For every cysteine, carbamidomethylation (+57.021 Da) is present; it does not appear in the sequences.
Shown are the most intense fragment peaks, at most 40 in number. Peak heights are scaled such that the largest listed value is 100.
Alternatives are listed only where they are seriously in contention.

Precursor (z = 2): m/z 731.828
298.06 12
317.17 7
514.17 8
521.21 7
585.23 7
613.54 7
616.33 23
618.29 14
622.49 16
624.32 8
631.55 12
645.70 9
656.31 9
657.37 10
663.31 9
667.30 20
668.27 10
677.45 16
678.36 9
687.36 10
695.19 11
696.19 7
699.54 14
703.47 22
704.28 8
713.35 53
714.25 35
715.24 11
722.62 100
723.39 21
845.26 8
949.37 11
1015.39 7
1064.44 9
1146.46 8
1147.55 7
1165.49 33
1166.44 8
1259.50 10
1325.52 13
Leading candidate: HCTDTDDTSLLGK
Est. probability: 99%
Modifications: only the fixed ones; Monoisotopic mass: 1461.6406 Da; Precursor neutral mass: 1461.641 Da; Cleavage: one end was not made by the enzyme; Residues the ladder does not order: T5-D7, T8-L10, G12-K13
Matched peaks: y3 317.17 | y6 618.29 | y9 949.37 | y10 1064.44 | y11 1165.49 | y12 1325.52 | y12^2 663.31 | b2 298.06 | b4 514.17 | b7 845.26 | b10 1146.46 | b11 1259.50 | b9-18 1015.39 | p-18^2 722.62 | y11 M+1 1166.44

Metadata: Conditions of this sample: run type: standard; material: synthetic tryptic peptide pool. These are CID spectra acquired on Orbitrap Fusion ETD. The fragment scans are low resolution (about ±0.5 m/z). These are synthetic peptides, not a digest.